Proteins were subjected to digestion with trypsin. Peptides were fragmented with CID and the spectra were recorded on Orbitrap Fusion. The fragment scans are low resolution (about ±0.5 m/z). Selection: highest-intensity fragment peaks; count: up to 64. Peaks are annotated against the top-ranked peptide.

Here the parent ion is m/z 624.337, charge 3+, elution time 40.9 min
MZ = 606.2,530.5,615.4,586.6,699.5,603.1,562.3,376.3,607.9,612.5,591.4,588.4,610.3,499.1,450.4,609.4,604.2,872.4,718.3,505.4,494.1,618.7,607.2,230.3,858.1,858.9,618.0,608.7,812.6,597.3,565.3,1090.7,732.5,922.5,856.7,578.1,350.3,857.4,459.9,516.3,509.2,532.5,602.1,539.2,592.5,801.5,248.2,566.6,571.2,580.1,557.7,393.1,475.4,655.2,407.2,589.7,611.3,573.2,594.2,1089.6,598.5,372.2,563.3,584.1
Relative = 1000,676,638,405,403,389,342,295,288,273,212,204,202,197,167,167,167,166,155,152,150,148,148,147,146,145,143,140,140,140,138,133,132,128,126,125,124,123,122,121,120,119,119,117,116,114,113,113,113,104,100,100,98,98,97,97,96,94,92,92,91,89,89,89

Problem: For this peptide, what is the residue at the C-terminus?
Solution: Lysine, K.

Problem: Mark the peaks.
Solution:
* 530.5 = b8^2
* 586.6 = b9^2
* 699.5 = y4
* 562.3 = y3
* 376.3 = y1
* 718.3 = b5
* 505.4 = y2
* 812.6 = y5
* 922.5 = b7
* 350.3 = y4^2
* 475.4 = y6^2
* 563.3 = y3 13C

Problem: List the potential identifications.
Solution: [TMT6plex]-GPNGYGFHLHGEK[TMT6plex] [99%]

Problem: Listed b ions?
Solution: b5, b7, b8 and b9.